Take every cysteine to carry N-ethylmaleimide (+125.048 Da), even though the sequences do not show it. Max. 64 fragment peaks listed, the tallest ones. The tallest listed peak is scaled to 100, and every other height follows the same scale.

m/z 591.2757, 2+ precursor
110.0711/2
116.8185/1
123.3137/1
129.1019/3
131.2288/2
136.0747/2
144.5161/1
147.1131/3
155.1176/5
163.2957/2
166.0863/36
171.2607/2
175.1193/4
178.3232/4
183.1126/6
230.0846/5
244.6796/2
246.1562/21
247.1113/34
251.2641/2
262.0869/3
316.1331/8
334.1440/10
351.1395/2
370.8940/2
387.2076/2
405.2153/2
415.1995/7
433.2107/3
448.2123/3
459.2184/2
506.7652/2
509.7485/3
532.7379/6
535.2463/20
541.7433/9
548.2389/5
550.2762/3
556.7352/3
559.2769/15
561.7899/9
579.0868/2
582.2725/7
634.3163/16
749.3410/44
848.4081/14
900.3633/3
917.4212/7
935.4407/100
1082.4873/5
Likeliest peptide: VM[+15.9949]SVDVSSDAR
Estimated probability: 99%
Monoisotopic mass: 1180.5394 Da
Error: -2.2 ppm
Matched intensity: 76%
Backbone bonds with an ion: 9 of 10
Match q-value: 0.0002
Order not shown by the fragments: S8-D9
Annotated peaks: y1 at 175.1193, y2 at 246.1562, y4 at 448.2123, y5 at 535.2463, y6 at 634.3163, y7 at 749.3410, y8 at 848.4081, y9 at 935.4407, y10 at 1082.4873, y10²⁺ at 541.7433, b2 at 247.1113, b3 at 334.1440, b4 at 433.2107, b5 at 548.2389, y9-H2O at 917.4212, y9-H2O²⁺ at 459.2184, y10-H2O²⁺ at 532.7379, b2-CH4SO at 183.1126, b3-H2O at 316.1331, b4-H2O at 415.1995, a4 at 405.2153, precursor-CH4SO²⁺ at 559.2769, precursor-H2O²⁺ at 582.2725

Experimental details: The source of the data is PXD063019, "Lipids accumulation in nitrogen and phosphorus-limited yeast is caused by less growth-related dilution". Organisms in this study: Yarrowia lipolytica and Rhodotorula toruloides. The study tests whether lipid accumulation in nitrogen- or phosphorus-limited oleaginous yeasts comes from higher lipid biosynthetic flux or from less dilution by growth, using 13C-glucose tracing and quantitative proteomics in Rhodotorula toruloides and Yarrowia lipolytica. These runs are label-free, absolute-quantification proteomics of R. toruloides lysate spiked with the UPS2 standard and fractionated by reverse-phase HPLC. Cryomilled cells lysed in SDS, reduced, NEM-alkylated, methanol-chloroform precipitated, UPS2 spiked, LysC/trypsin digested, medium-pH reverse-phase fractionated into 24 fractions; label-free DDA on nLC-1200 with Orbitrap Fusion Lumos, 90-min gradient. Digestion enzyme: trypsin. The fragmentation method was HCD.